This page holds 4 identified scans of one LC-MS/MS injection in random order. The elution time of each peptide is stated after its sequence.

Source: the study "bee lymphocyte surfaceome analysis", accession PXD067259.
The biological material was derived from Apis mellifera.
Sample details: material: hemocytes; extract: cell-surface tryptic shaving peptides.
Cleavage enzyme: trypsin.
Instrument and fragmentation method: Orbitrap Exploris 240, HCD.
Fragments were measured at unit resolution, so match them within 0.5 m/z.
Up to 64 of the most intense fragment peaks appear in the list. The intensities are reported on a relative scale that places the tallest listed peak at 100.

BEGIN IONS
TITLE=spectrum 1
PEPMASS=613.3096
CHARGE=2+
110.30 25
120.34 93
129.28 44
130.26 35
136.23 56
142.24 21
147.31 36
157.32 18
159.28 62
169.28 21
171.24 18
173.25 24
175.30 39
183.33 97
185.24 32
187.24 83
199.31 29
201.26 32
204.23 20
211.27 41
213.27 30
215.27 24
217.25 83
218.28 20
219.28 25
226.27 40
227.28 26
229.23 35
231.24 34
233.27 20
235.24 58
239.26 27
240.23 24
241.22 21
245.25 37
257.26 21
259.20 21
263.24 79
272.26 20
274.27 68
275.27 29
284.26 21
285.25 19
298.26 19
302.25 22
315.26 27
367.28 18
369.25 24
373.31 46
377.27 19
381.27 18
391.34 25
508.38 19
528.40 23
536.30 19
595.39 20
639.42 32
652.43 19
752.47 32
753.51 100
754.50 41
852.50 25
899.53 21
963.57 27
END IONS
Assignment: MMPLPQFYAK - almost certain
Labelled peaks: 120.34 is Imm-F, 129.28 is y1-H2O, 136.23 is Imm-Y, 147.31 is y1, 235.24 is a2, 245.25 is b2-H2O, 263.24 is b2, 377.27 is y6(2+), 381.27 is y3, 528.40 is y4, 753.51 is y6, 754.50 is y6 isotope, 963.57 is y8
tR = 37.7 min

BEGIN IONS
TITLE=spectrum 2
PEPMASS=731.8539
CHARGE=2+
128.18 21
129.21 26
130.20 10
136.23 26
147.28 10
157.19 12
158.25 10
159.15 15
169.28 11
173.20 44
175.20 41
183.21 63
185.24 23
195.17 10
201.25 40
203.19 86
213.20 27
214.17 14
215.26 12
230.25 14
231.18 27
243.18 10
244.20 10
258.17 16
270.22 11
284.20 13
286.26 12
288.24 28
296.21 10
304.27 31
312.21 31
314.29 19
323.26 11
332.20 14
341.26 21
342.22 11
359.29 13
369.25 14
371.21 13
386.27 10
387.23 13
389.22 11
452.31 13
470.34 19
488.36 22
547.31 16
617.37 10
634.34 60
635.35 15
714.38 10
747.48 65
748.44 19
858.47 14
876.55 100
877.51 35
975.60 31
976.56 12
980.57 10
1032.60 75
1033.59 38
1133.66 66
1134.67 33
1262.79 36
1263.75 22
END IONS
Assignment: VTETGVELSNEER - almost certain
Labelled peaks: 157.19 is y1-H2O, 173.20 is a2, 175.20 is y1, 183.21 is b2-H2O, 201.25 is b2, 286.26 is y2-H2O, 304.27 is y2, 312.21 is b3-H2O, 470.34 is b5-H2O, 488.36 is b5, 547.31 is y4, 617.37 is y5-NH3, 634.34 is y5, 635.35 is y5 isotope, 747.48 is y6, 748.44 is y6 isotope, 858.47 is y7-H2O, 876.55 is y7, 877.51 is y7 isotope, 975.60 is y8, 976.56 is y8 isotope, 1032.60 is y9, 1033.59 is y9 isotope, 1133.66 is y10, 1134.67 is y10 isotope, 1262.79 is y11, 1263.75 is y11 isotope
tR = 13.2 min

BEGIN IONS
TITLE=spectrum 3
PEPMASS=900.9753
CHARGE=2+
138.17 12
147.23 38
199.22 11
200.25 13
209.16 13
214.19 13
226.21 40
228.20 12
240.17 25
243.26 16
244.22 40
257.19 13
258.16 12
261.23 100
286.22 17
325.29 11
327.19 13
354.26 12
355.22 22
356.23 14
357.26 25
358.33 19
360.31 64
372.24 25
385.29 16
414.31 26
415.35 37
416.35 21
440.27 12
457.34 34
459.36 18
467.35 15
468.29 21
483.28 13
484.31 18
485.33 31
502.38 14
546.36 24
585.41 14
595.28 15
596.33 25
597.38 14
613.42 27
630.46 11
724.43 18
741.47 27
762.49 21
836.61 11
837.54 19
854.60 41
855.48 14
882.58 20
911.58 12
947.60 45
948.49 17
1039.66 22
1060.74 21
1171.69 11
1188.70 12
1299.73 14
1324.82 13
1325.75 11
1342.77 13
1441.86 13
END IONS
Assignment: KENLQQIGQSESVVNK - almost certain
Labelled peaks: 147.23 is y1, 240.17 is b2-H2O, 243.26 is y2-H2O, 244.22 is y2-NH3, 261.23 is y2, 354.26 is b3-H2O, 355.22 is b3-NH3, 360.31 is y3, 372.24 is b3, 457.34 is a4, 459.36 is y4, 467.35 is b4-H2O, 468.29 is b4-NH3, 485.33 is b4, 546.36 is y5, 585.41 is a5, 596.33 is b5-NH3, 613.42 is b5, 724.43 is b6-NH3, 741.47 is b6, 762.49 is y7, 836.61 is b7-H2O, 837.54 is b7-NH3, 854.60 is b7, 855.48 is b7 isotope, 911.58 is b8, 947.60 is y9, 948.49 is y9 isotope, 1039.66 is b9, 1060.74 is y10, 1171.69 is y11-NH3, 1188.70 is y11, 1299.73 is y12-NH3, 1324.82 is b12-H2O, 1342.77 is b12, 1441.86 is b13
tR = 15.7 min

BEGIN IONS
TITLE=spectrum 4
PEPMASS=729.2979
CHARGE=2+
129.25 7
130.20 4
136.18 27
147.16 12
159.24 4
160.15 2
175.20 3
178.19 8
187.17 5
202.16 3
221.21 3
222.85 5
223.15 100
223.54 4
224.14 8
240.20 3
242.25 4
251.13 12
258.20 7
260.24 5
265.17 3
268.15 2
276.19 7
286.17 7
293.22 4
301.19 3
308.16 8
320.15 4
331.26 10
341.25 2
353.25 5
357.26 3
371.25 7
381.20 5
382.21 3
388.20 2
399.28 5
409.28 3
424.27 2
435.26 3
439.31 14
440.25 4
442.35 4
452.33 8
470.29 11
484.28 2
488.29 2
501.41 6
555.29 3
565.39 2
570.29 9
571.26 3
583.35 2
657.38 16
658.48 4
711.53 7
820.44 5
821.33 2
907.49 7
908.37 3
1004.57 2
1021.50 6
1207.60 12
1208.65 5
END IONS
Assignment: SYGENSYSMYEK - almost certain
Labelled peaks: 129.25 is y1-H2O, 136.18 is Imm-Y, 147.16 is y1, 223.15 is a2, 251.13 is b2, 258.20 is y2-H2O, 276.19 is y2, 308.16 is b3, 409.28 is a4, 439.31 is y3, 440.25 is y3 isotope, 570.29 is y4, 571.26 is y4 isotope, 657.38 is y5, 658.48 is y5 isotope, 820.44 is y6, 821.33 is y6 isotope, 907.49 is y7, 908.37 is y7 isotope, 1021.50 is y8, 1207.60 is y10, 1208.65 is y10 isotope
tR = 14.4 min